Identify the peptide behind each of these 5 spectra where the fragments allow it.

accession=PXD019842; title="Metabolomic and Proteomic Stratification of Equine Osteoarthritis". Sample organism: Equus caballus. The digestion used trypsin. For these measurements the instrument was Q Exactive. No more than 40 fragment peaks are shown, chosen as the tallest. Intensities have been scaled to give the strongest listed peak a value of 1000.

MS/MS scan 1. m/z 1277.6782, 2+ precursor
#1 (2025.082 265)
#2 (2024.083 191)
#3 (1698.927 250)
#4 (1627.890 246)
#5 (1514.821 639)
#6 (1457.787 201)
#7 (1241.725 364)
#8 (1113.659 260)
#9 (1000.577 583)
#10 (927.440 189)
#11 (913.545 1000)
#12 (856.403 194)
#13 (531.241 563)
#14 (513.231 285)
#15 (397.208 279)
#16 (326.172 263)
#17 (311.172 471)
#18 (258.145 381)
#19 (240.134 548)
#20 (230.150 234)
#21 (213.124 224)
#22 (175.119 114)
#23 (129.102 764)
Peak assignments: {"175.119": "y1 +R", "913.545": "y9", "1000.577": "y10 +S", "1113.659": "y11 +L", "1241.725": "y13 +GA", "1457.787": "y15 +SE", "1514.821": "y16 +G", "1627.890": "y17 +L", "1698.927": "y18 +A", "2024.083": "y21 +PLD", "258.145": "b2 +(+57.02)-VT", "531.241": "b5 +ASD", "856.403": "b8 +PLD", "927.440": "b9 +A", "240.134": "b2-H2O", "311.172": "b3-H2O", "513.231": "b5-H2O", "129.102": "a1", "230.150": "a2", "326.172": "int(DPL)", "397.208": "int(PLDA)", "2025.082": "y21 M+1"}
Rank 1: (+57.02)-VTASDPLDALGSEGALSPGGLTSLLR - tentative, 40%

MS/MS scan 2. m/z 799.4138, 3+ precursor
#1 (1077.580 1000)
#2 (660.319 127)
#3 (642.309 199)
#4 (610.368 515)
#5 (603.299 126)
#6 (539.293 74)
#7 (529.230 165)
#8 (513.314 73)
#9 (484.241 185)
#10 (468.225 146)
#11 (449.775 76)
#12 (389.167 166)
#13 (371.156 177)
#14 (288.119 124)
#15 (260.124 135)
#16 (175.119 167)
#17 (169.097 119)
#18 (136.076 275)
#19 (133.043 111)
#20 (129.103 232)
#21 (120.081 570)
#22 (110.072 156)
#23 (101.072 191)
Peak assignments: {"175.119": "y1 +R", "513.314": "y4 +PIQ", "610.368": "y5 +P", "1077.580": "y10", "539.293": "y10++", "288.119": "b2 +(+57.02)-TE", "389.167": "b3 +T", "603.299": "b5 +IT", "660.319": "b6 +G", "371.156": "b3-H2O", "484.241": "b4-H2O", "642.309": "b6-H2O", "260.124": "a2", "169.097": "int(PA)", "101.072": "Imm-Q", "120.081": "Imm-F"}
Rank 1: (+57.02)-TETITGFQVDAVPANGQPPIQR - speculative, 35%

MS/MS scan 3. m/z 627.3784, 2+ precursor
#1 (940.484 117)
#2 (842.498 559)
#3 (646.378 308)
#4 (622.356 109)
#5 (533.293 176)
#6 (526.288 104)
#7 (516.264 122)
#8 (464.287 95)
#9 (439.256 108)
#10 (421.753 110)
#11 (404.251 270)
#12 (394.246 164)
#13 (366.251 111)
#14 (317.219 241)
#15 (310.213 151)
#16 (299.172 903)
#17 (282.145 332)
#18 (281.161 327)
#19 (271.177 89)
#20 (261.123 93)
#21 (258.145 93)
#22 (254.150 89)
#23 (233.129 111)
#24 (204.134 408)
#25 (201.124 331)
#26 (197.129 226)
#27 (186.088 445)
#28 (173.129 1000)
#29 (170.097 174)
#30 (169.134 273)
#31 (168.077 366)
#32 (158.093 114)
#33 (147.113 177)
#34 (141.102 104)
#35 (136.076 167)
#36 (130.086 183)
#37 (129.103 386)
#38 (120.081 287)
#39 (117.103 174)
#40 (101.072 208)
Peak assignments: nothing assigned
Rank 1: none found

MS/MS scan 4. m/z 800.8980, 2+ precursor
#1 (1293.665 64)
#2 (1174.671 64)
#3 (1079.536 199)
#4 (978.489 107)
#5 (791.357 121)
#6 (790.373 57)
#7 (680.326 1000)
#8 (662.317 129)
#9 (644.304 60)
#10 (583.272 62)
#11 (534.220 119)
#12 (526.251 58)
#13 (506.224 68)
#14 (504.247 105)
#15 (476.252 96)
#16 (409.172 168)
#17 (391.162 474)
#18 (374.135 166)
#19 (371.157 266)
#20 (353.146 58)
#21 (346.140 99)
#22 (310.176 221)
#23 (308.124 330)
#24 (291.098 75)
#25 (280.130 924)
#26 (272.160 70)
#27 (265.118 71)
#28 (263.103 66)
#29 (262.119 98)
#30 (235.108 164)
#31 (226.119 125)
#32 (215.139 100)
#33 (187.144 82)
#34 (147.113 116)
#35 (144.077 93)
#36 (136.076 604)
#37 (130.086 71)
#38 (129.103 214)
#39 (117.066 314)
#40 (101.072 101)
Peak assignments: {"147.113": "y1 +K", "310.176": "y2 +Y", "526.251": "y4 +TD", "583.272": "y5 +G", "978.489": "y9", "1079.536": "y10 +T", "1293.665": "y12 +TI", "308.124": "b2 +(+57.02)-SY", "409.172": "b3 +T", "680.326": "b6 +ITG", "129.103": "y1-H2O", "130.086": "y1-NH3", "790.373": "y7-H2O", "791.357": "y7-NH3", "391.162": "b3-H2O", "504.247": "b4-H2O", "662.317": "b6-H2O", "117.066": "a1", "280.130": "a2", "187.144": "int(TI-CO)", "215.139": "int(TI)", "226.119": "int(QP)", "265.118": "int(YT)", "272.160": "int(ITG)", "371.157": "int(PGTD)", "534.220": "int(PGTDY)", "101.072": "Imm-Q", "136.076": "Imm-Y"}
Rank 1: (+57.02)-SYTITGLQPGTDYK - fair, 70%

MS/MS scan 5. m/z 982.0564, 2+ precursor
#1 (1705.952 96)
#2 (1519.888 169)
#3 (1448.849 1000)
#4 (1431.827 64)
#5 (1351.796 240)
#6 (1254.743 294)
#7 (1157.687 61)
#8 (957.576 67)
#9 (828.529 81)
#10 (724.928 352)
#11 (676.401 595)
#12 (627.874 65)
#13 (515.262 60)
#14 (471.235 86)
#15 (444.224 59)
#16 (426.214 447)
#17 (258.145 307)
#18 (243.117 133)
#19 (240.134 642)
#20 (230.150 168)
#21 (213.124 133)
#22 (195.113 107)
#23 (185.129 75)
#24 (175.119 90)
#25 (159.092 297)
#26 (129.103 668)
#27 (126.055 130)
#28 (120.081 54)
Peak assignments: {"175.119": "y1 +R", "828.529": "y7", "957.576": "y8 +E", "1157.687": "y10 +SI", "1254.743": "y11 +P", "627.874": "y11++", "1351.796": "y12 +P", "676.401": "y12++", "1448.849": "y13 +P", "724.928": "y13++", "1519.888": "y14 +A", "1705.952": "y15 +W", "258.145": "b2 +(+57.02)-VT", "444.224": "b3 +W", "515.262": "b4 +A", "1431.827": "y13-NH3", "240.134": "b2-H2O", "426.214": "b3-H2O", "129.103": "a1", "230.150": "a2", "195.113": "int(PP)", "159.092": "Imm-W"}
Rank 1: (+57.02)-VTWAPPPSIELTNLLVR - fair, 70%